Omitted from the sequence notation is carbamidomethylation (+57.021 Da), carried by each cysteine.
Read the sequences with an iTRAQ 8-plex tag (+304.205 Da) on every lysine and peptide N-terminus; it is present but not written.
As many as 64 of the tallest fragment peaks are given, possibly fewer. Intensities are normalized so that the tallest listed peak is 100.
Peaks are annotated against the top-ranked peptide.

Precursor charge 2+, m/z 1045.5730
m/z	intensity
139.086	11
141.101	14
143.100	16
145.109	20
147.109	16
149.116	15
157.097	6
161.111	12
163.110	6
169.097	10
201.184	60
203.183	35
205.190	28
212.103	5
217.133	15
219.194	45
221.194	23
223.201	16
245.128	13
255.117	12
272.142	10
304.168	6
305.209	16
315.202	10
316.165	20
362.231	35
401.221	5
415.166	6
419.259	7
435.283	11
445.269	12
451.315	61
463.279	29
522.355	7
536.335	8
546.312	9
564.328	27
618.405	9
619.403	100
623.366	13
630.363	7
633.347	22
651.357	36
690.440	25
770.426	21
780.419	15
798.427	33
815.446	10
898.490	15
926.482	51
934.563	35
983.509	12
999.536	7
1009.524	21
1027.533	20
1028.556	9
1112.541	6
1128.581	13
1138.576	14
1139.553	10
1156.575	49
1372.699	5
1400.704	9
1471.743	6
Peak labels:
- y3, 619.403
- y1, 451.315
- b6, 926.482
- b8, 1156.575
- b4, 651.357
- b1, 362.231
- y6, 934.563
- b5, 798.427
- b2, 463.279
- b3, 564.328
- y4, 690.440
- b4-18, 633.347
- b7-18, 1009.524
- b7, 1027.533
- int. PFA, 316.165
- tag ion, 305.209
- b5-18, 780.419
- a6, 898.490
- int. PF-28, 217.133
- b8-18, 1138.576
- int. AP-28, 141.101
- a4, 623.366
- int. PF, 245.128
- a8, 1128.581
- b2-18, 445.269
- a2, 435.283
- int. AP, 169.097
- b8-17, 1139.553
- b10, 1400.704
- b3-18, 546.312
- a3, 536.335
- y2, 522.355
- a7, 999.536
- b11, 1471.743
- a10, 1372.699
Sequences that fit:
* GTTSFQTEPFAPAK: 0.99
Chemical formula: C81[13C]14H148N22[15N]2O28
Monoisotopic mass: 2089.1305 Da
Mass error: +0.4 ppm
Bond coverage: 12 of 13
Protein's organism: Phaeodactylum tricornutum
Measured neutral mass: 2089.131 Da

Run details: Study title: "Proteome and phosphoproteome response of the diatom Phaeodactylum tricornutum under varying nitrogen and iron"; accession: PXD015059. Species of origin: Phaeodactylum tricornutum. Recorded for this sample: material: cells. Digestion: trypsin. MS used: LTQ Orbitrap Velos.